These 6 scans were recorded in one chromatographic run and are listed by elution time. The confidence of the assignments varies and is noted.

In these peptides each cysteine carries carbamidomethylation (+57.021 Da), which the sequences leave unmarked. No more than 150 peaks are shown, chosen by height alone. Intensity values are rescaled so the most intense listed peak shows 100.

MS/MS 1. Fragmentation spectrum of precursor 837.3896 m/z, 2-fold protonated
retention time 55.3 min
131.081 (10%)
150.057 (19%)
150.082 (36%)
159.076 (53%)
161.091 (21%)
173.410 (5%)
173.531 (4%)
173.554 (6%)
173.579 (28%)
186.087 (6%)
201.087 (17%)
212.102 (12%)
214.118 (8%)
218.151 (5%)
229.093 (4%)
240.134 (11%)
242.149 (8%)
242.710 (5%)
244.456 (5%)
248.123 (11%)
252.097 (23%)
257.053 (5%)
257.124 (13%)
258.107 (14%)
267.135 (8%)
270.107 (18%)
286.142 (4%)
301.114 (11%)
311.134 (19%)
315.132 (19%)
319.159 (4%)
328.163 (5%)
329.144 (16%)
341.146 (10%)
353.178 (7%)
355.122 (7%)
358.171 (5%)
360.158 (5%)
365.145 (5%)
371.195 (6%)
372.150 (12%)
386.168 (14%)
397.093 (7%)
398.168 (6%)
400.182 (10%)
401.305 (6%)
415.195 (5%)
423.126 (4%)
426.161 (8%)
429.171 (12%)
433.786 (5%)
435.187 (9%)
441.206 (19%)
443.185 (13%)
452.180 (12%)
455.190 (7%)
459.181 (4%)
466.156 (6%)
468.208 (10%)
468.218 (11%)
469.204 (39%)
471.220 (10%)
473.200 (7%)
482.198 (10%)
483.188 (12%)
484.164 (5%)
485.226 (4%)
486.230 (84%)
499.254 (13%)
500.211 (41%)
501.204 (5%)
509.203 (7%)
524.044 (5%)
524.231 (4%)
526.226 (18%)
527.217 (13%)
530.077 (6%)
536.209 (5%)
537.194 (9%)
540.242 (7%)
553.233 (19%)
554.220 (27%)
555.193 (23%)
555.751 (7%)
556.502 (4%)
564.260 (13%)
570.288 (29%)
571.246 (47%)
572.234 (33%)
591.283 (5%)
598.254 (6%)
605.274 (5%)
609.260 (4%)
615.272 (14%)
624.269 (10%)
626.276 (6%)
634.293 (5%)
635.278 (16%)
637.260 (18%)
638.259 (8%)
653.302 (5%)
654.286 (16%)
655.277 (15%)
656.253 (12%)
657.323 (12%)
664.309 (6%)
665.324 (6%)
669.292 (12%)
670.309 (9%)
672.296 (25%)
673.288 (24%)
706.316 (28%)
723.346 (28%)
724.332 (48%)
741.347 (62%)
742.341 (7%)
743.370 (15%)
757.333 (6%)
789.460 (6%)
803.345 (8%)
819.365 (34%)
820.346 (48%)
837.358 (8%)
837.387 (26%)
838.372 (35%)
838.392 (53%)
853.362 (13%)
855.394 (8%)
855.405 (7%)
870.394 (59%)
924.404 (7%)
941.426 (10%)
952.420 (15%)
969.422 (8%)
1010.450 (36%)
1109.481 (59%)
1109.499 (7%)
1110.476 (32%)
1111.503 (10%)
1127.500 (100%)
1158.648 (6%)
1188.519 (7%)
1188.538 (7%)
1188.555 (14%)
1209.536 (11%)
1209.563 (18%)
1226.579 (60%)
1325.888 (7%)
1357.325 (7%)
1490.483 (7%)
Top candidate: ASVNNPSAGGNTGVEASAA [99%]
Fragment ions:
131.08: a2
159.08: b2
161.09: y2
186.09: internal AGG
229.09: internal GGN
240.13: b3-H2O
248.12: y3
319.16: y4
415.20: internal SVNN
468.22: b5-H2O
469.20: b5-NH3
486.23: b5
670.31: b7
723.35: b8-H2O
724.33: b8-NH3
741.35: b8
819.37: y9
837.39: parent++
855.39: b10
952.42: b11-NH3
969.42: b11
1109.50: b13-H2O
1127.50: b13
1188.56: y14
1209.54: b14-NH3
1226.58: b14

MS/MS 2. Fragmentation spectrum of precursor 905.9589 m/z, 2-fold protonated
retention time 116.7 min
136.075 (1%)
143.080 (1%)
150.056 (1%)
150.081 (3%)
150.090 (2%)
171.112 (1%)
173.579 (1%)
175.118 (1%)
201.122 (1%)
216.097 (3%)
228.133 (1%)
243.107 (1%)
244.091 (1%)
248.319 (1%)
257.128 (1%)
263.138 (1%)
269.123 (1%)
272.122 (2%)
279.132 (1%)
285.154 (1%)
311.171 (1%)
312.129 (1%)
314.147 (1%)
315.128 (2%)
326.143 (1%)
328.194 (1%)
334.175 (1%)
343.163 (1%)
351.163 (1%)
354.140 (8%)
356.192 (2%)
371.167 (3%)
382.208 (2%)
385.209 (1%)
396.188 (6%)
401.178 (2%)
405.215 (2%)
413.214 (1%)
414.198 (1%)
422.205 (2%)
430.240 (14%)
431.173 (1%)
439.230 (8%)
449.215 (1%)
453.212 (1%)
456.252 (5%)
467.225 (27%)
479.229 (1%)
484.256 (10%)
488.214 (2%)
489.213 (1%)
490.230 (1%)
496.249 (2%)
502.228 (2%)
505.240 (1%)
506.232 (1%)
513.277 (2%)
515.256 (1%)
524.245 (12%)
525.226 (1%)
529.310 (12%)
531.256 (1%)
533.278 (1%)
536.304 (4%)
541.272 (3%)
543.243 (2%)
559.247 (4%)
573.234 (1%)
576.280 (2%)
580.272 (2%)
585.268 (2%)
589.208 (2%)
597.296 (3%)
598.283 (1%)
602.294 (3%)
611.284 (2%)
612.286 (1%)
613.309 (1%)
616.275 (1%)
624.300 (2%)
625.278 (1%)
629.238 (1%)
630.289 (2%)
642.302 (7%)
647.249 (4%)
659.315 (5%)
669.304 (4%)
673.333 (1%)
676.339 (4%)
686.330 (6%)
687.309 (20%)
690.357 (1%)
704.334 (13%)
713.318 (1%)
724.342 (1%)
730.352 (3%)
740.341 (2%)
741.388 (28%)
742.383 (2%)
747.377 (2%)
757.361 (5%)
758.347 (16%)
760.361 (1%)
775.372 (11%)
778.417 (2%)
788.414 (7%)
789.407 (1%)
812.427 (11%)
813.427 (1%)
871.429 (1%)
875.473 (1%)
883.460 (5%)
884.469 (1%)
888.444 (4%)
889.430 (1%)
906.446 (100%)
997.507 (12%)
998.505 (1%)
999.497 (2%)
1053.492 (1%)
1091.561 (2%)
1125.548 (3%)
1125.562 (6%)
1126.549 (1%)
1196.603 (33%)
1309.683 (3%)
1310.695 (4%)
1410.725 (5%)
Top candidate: NTNATIAQNAAPDVPASR [99%]
Fragment ions:
175.12: y1
216.10: b2
312.13: b3-H2O
314.15: internal AQN
401.18: b4
413.21: y4-NH3
430.24: y4
502.23: b5
529.31: y5
597.30: b6-H2O
598.28: b6-NH3
741.39: y7
789.41: y16-H2O++
812.43: y8
813.43: y8 13C
883.46: y9
884.47: y9 13C
997.51: y10
998.51: y10 13C
999.50: b10
1053.49: b11-NH3
1125.56: y11
1196.60: y12
1309.68: y13
1310.70: y13 13C
1410.73: y14

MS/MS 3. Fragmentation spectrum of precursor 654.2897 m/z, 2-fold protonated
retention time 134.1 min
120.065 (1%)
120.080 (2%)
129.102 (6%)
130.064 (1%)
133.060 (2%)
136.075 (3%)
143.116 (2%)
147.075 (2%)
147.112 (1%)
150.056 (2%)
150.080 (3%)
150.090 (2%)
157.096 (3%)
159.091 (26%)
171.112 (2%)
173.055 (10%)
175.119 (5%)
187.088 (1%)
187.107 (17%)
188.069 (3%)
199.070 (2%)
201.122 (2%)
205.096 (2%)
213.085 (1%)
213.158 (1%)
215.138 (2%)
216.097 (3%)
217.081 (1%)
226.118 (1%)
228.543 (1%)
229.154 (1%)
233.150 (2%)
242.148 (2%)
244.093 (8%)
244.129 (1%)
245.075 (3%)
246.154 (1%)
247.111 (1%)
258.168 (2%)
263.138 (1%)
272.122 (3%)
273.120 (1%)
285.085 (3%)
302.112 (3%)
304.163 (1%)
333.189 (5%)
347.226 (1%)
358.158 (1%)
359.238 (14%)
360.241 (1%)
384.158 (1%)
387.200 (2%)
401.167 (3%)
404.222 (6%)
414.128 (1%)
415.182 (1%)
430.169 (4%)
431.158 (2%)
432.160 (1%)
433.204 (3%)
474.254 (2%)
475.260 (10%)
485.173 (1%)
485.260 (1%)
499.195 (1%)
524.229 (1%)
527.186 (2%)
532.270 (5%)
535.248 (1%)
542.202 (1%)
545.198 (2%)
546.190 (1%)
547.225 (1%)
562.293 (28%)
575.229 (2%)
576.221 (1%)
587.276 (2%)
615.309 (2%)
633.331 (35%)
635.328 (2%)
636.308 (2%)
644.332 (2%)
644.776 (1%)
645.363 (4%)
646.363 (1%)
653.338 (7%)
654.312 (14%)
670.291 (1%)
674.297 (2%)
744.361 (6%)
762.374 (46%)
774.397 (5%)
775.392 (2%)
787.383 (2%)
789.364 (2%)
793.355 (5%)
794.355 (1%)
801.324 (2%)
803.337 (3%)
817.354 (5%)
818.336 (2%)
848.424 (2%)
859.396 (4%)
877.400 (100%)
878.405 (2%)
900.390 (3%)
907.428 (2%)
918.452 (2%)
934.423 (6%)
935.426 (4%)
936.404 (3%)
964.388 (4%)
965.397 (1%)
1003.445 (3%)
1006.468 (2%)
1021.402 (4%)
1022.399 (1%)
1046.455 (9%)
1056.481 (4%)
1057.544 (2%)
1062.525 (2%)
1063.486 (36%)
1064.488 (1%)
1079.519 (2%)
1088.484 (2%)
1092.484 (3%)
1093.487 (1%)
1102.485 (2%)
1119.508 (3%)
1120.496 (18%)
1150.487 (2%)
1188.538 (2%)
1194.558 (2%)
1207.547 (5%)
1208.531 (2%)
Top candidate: DGAWDEASAASAR picked at isotope +1 [99%]
Fragment ions:
159.09: imm. W
173.06: b2
175.12: y1
216.10: a3
217.08: internal DE-CO
244.09: b3
245.08: internal DE
246.15: y2
302.11: internal WD
333.19: y3
387.20: y4-NH3
404.22: y4
430.17: b4
431.16: internal WDE
432.16: internal WDE 13C
475.26: y5
527.19: b5-H2O
545.20: b5
562.29: y6
633.33: y7
644.78: parent-H2O++
744.36: y8-H2O
762.37: y8
859.40: y9-H2O
877.40: y9
878.41: y9 13C
1046.46: y10-NH3
1063.49: y10
1064.49: y10 13C

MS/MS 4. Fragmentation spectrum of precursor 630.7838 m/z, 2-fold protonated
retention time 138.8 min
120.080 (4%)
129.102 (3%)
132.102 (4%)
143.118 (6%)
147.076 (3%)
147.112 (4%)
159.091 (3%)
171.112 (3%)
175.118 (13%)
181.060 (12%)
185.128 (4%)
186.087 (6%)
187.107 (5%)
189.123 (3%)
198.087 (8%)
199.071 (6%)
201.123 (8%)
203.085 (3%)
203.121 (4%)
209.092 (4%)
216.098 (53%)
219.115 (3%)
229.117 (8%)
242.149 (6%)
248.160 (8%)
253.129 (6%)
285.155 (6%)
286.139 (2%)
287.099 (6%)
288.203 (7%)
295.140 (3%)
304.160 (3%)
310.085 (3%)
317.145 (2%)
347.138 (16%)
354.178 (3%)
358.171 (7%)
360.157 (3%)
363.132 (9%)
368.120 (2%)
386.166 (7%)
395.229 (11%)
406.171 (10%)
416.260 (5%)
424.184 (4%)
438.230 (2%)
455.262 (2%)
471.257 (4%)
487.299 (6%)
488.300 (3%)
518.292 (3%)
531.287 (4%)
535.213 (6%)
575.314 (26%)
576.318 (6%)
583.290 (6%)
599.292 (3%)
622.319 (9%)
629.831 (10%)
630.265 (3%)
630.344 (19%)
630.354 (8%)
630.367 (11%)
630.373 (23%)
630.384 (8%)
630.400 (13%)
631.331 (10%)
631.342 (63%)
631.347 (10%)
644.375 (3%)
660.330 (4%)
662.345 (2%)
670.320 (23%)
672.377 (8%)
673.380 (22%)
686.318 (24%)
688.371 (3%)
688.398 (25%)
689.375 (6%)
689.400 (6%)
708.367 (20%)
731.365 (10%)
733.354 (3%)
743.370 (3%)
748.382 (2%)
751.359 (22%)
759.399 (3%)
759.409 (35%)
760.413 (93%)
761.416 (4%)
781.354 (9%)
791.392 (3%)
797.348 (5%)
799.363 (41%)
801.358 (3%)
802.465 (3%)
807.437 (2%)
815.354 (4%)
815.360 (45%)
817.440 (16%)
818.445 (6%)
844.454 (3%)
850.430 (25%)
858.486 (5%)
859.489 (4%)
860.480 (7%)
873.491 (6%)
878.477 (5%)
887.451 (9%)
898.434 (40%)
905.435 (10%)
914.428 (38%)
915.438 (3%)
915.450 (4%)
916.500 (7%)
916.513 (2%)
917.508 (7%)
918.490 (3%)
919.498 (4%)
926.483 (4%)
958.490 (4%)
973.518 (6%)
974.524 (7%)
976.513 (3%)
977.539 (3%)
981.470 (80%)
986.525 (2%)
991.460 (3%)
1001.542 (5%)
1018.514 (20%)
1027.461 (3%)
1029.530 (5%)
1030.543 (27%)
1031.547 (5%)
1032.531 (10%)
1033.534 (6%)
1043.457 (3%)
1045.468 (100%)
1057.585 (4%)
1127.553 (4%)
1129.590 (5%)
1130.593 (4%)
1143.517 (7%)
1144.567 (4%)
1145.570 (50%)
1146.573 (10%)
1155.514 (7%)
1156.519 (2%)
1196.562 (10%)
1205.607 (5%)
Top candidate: SQMVESGM[+15.9949]FTK [65%] / SQM[+15.9949]VESGMFTK [35%]
Positional isomers that this scan does not fully resolve.
Fragment ions (best match):
120.08: imm. F
129.10: y1-H2O
147.11: y1
198.09: b2-H2O
199.07: b2-NH3
216.10: b2
248.16: y2
347.14: b3
360.16: internal MVE
395.23: y3
622.32: y6-CH4SO
686.32: y6
751.36: y7-CH4SO
797.35: y7-H2O
815.36: y7
850.43: y8-CH4SO
914.43: y8
915.44: y8 13C
981.47: y9-CH4SO
1027.46: y9-H2O
1045.47: y9
1155.51: y10-H2O
1156.52: y10-H2O 13C

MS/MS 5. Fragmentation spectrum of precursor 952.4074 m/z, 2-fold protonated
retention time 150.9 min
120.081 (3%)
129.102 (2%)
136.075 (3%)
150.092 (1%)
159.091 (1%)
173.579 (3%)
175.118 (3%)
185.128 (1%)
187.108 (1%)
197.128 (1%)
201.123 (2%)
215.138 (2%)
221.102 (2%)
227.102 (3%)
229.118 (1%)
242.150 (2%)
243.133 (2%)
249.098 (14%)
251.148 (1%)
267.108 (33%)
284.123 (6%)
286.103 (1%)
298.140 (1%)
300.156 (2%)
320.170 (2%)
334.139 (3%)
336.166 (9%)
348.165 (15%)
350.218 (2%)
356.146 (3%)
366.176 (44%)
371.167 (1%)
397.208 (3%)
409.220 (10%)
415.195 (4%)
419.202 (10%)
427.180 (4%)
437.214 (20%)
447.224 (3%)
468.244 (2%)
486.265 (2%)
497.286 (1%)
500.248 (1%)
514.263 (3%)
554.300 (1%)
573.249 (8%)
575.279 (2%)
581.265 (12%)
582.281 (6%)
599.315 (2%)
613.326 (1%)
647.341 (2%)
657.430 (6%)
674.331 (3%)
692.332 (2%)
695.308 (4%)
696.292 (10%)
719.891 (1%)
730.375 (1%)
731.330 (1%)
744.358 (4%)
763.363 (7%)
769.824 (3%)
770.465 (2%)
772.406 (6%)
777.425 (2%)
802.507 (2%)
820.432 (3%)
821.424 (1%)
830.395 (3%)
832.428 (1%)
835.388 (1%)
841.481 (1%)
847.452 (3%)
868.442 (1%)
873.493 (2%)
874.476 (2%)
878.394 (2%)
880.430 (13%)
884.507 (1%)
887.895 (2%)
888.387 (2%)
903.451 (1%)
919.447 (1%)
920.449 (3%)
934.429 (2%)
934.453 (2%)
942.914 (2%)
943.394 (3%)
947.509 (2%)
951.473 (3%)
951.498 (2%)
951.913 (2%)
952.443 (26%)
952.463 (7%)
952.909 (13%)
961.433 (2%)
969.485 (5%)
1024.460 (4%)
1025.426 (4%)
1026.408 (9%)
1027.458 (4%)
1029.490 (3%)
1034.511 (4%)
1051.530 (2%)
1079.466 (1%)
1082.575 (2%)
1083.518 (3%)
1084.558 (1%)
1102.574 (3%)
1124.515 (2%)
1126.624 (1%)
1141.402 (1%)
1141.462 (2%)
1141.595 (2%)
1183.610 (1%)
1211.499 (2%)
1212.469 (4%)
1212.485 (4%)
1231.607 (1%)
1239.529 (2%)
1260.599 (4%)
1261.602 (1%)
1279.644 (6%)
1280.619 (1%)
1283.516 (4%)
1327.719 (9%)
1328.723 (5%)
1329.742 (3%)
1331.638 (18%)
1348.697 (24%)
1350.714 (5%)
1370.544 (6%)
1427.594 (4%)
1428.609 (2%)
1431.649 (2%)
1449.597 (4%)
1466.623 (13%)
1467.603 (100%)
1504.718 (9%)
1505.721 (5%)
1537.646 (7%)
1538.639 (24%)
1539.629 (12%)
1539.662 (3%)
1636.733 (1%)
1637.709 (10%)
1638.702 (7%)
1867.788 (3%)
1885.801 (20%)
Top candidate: EHVAPSAADTNDN[+0.9840]GDFSR [99%]
Fragment ions:
120.08: imm. F
175.12: y1
249.10: b2-H2O
267.11: b2
348.17: b3-H2O
366.18: b3
409.22: y3
419.20: b4-H2O
437.21: b4
581.27: y5
674.33: b7-H2O
692.33: b7
696.29: y6
763.36: b8
769.82: y15++
878.39: b9
887.90: y17++
943.39: parent-H2O++
961.43: b10-H2O
1026.41: y9
1212.47: y11
1283.52: y12
1370.54: y13
1449.60: y14-H2O
1467.60: y14
1538.64: y15
1637.71: y16
1638.70: y16 13C

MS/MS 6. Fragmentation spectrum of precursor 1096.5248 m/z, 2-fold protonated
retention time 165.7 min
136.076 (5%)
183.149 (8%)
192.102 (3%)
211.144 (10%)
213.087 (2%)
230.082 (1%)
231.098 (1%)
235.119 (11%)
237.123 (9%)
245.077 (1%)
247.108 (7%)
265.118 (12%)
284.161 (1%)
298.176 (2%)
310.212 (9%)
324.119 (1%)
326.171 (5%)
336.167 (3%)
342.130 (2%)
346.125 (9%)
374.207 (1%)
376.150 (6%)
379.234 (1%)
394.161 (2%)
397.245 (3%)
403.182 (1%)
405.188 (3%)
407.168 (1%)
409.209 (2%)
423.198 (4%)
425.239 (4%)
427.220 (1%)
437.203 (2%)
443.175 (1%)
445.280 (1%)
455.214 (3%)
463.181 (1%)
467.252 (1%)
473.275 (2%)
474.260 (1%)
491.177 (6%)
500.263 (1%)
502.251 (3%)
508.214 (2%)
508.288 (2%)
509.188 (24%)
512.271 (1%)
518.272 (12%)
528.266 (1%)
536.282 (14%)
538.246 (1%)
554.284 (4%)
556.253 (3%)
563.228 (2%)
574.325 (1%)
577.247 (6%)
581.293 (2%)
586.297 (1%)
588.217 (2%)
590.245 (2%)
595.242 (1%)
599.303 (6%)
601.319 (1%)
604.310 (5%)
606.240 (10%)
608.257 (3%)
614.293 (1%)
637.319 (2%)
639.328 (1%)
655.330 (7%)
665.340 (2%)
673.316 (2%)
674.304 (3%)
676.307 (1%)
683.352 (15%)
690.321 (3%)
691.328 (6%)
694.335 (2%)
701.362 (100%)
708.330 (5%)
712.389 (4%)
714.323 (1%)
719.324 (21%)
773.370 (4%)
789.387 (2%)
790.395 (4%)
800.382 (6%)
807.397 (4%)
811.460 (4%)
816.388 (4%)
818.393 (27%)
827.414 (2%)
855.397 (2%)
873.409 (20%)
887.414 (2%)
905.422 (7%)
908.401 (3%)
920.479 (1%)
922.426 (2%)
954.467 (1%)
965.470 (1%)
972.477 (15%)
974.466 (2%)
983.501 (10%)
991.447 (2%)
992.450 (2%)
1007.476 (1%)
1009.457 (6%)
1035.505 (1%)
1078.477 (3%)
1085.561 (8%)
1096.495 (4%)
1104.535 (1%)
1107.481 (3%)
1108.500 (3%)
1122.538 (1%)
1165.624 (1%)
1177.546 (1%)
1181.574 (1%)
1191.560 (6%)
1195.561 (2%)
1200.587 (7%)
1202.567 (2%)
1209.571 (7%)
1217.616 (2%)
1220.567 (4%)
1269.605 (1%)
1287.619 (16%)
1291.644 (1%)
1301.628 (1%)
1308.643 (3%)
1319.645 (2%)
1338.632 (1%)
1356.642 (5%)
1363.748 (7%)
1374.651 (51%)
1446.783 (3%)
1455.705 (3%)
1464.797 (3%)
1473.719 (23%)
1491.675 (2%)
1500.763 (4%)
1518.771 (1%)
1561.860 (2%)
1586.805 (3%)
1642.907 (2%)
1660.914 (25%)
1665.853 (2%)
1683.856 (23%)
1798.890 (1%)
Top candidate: YTEDPIVSSDIVGDPHTSIF [99%]
Fragment ions:
136.08: imm. Y
183.15: internal PI-CO
211.14: internal PI
213.09: internal DP
231.10: internal TE
235.12: internal PH
237.12: a2
245.08: internal ED
247.11: b2-H2O
265.12: b2
310.21: internal PIV
324.12: internal EDP-H2O
326.17: internal DPI
336.17: internal PHT
342.13: internal EDP
346.13: internal TED
376.15: b3-H2O
394.16: b3
397.25: internal PIVS
403.18: internal SSDI
407.17: internal GDPH
423.20: internal PHTS
425.24: internal DPIV
443.18: internal TEDP
455.21: internal EDPI
467.25: y4
491.18: b4-H2O
509.19: b4
536.28: internal PHTSI
586.30: y5-H2O
599.30: internal PIVSSD
604.31: y5
606.24: b5
683.35: y6-H2O
691.33: a6
701.36: y6
719.32: b6
790.40: a7
800.38: b7-H2O
816.39: y7
818.39: b7
855.40: y8-H2O
873.41: y8
887.41: b8-H2O
905.42: b8
954.47: y9-H2O
972.48: y9
1085.56: y10
1107.48: b10
1200.59: y11
1202.57: b11-H2O
1220.57: b11
1269.61: y12-H2O
1287.62: y12
1291.64: a12
1301.63: b12-H2O
1319.65: b12
1356.64: y13-H2O
1374.65: y13
1455.71: y14-H2O
1473.72: y14
1491.68: b14
1586.81: y15
1665.85: y16-H2O
1683.86: y16
1798.89: y17

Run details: Organism of origin: Schaalia odontolytica. The study asks how association with the ultrasmall epibiont Saccharibacteria (TM7) changes its host bacterium Schaalia odontolytica XH001 and its ability to induce periodontal inflammation. Cell wall proteomes of XH001 cultures with and without the TM7 epibiont (5 biological replicates each) were compared by nanoLC-MS/MS. Recorded for this sample: material: cell wall; medium: brain heart infusion (BHI) broth; time: 24 h growth; extract: mutanolysin-released cell wall proteins. Protease used: trypsin. The mass spectrometer used for acquisition was Orbitrap Fusion.